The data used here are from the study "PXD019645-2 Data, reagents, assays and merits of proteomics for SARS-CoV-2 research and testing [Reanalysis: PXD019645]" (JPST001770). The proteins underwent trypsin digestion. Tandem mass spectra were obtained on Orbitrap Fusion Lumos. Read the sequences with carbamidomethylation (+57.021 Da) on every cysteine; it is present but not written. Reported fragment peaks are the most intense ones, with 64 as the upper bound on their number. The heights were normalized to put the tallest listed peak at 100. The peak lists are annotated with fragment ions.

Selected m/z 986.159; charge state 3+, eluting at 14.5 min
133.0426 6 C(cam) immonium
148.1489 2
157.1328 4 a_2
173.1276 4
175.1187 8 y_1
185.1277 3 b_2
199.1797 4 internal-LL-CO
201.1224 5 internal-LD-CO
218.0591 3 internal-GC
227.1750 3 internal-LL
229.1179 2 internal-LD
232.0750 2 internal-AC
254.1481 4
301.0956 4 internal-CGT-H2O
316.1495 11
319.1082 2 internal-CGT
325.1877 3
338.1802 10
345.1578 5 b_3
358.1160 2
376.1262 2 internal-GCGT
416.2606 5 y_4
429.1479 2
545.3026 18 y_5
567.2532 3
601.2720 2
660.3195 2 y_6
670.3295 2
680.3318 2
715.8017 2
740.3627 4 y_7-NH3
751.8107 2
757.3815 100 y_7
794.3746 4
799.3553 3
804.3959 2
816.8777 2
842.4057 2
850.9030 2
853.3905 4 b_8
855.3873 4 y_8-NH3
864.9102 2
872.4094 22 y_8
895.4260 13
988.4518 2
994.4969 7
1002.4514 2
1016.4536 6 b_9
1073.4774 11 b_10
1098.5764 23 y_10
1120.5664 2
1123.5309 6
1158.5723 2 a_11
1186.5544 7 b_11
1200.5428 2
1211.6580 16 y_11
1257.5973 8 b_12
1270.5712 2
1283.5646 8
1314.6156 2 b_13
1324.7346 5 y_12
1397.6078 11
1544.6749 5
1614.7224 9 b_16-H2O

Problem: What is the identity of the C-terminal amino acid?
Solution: R, that is, arginine.

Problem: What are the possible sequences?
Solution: LACATAQHYGIAGCGTLLILDPDEAGLR
Assignment confidence: firm, 99%

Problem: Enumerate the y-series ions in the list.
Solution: y1, y4, y5, y6, y7, y8, y10, y11 and y12.

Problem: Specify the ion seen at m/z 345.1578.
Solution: Peak m/z 345.1578 -> b_3: the first 3 residues (LAC), charge 1+.

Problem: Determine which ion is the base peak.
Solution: mz=757.3815; ion=y_7; description=the last 7 residues (PDEAGLR), charge 1+